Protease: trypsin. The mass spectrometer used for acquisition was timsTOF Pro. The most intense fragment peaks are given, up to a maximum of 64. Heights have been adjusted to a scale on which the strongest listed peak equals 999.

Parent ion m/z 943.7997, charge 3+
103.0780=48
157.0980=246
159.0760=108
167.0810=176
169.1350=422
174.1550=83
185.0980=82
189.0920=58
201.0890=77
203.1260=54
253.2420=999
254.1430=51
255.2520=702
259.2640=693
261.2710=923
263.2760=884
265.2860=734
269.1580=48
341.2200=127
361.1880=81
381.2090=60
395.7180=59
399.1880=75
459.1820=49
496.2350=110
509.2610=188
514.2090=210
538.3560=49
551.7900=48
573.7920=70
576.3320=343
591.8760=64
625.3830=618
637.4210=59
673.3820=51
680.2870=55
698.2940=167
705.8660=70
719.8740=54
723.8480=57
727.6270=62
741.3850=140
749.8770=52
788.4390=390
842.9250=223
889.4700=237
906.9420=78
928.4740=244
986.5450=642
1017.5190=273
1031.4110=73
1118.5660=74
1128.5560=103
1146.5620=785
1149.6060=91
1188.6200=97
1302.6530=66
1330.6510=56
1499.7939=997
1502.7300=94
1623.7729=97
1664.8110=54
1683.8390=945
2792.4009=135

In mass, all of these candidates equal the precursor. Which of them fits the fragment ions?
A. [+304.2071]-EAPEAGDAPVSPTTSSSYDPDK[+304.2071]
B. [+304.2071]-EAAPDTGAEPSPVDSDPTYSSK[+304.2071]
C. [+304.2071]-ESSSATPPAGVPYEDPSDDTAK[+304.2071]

Option B.

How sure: almost certain
Peak assignments: 538.3560 [y2]; 625.3830 [y3]; 788.4390 [y4]; 986.5450 [y6]; 1188.6200 [y8]; 1683.8390 [y13]; 906.9420 [y14^2]; 576.3320 [b3]; 673.3820 [b4]; 889.4700 [b6]; 1017.5190 [b8]; 1146.5620 [b9]; 1330.6510 [b11]; 741.3850 [y11-H2O^2]; 928.4740 [b7-H2O]; 1128.5560 [b9-H2O]; 1623.7729 [b14-H2O]; 1118.5660 [a9]; 1302.6530 [a11]; 399.1880 [internal-SPVD]